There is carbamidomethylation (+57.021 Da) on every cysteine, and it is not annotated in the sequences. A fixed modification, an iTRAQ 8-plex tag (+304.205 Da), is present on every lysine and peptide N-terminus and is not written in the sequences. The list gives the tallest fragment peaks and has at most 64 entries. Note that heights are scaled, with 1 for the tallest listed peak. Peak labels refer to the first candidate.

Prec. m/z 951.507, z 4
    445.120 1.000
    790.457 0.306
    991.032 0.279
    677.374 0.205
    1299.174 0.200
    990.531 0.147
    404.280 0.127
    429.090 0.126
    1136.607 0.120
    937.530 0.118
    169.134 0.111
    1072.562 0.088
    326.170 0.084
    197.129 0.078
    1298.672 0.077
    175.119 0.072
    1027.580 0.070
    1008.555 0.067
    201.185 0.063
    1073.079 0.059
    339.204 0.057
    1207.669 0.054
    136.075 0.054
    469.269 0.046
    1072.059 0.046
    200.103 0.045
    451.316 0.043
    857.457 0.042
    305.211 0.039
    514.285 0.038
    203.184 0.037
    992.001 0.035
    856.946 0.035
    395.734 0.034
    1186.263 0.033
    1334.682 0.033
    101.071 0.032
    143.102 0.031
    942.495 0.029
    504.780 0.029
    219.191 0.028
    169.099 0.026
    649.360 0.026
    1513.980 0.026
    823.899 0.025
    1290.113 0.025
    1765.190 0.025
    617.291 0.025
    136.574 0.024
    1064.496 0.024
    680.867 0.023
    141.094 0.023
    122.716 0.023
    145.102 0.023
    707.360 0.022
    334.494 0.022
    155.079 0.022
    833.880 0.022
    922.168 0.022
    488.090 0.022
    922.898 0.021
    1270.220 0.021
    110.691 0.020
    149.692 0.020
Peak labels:
101.07	immonium Q
136.08	immonium Y
175.12	y1+
305.21	intact tag
326.17	internal PVE
339.20	internal PGIA
404.28	b1+
514.29	y8++
617.29	internal PVEQY
677.37	b4+
790.46	b5+
856.95	y15++
857.46	y15++ 13C
937.53	b6+
990.53	y18++
991.03	y18++ 13C
1008.56	b7+
1027.58	y8+
1072.06	y19++
1072.56	y19++ 13C
1073.08	y19++ 13C2
1136.61	b8+
1207.67	b9+
1298.67	y23++
1299.17	y23++ 13C
Suggested sequence: VSGELFAQAPVEQYPGIAVETVADSSRYFVIR
How sure: 0.90
Alternatives: none in contention
Mods: only the fixed ones | Theoretical neutral mass: 3801.9884 Da | Intensity explained: 51% | Cleavages seen: 12 of 31 | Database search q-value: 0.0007 | Source protein: Adaptin ear-binding coat-associated protein 1 (Necap1, P69682) | Location: 64-95 | Neutral mass: 3801.999 Da | Residues the ladder does not order: S2-E4, P10-Q13, P15-I17, A18-D24, S25-I31

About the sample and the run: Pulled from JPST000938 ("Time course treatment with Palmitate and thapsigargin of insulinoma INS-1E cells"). The specimen is from Rattus rattus. The sample: material: INS-1E insulinoma cells; strain: INS-1E. Proteolysis was carried out with trypsin. Acquired on LTQ Orbitrap Velos with HCD.